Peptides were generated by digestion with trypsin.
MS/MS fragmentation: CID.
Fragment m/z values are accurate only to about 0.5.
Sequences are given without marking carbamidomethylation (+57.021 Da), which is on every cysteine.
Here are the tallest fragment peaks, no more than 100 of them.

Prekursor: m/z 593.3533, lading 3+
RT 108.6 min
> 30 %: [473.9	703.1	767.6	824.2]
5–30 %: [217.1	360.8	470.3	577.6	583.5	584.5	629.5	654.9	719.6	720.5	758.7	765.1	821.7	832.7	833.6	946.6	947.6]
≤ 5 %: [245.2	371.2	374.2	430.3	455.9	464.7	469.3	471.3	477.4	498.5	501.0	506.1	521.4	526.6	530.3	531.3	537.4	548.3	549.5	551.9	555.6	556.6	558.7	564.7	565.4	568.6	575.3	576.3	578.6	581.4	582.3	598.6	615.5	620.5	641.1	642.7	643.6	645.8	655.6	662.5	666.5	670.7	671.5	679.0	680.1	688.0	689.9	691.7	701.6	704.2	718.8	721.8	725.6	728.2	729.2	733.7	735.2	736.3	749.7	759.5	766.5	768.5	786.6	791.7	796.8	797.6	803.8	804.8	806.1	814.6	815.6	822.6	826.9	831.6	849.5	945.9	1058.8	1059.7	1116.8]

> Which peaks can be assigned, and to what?
371.2 -> y2; 470.3 -> y3; 471.3 -> y3 isotope; 473.9 -> y7++; 549.5 -> b5; 565.4 -> y4-H2O; 583.5 -> y4; 584.5 -> y4 isotope; 598.6 -> b11++; 615.5 -> y10++; 662.5 -> b6; 680.1 -> y11++; 719.6 -> b7; 720.5 -> y5; 765.1 -> y13++; 797.6 -> b14++; 814.6 -> b8-H2O; 821.7 -> y14++; 831.6 -> y6-H2O; 832.7 -> b8; 833.6 -> b8 isotope; 849.5 -> y6; 946.6 -> y7; 947.6 -> y7 isotope; 1058.8 -> b10; 1116.8 -> y9

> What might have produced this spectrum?
K[Label:13C(6)15N(2)]LGIELGIPEHLVWR[Label:13C(6)15N(4)]
Est. probability: 0.99

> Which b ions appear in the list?
b5, b6, b7, b8, b10, b11 and b14.

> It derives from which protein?
GMP synthase [glutamine-hydrolyzing] (guaA, A6QE71), residues 374 to 388.

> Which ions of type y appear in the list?
y2, y3, y4, y5, y6, y7, y9, y10, y11, y13 and y14.

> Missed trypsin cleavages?
Count: 0.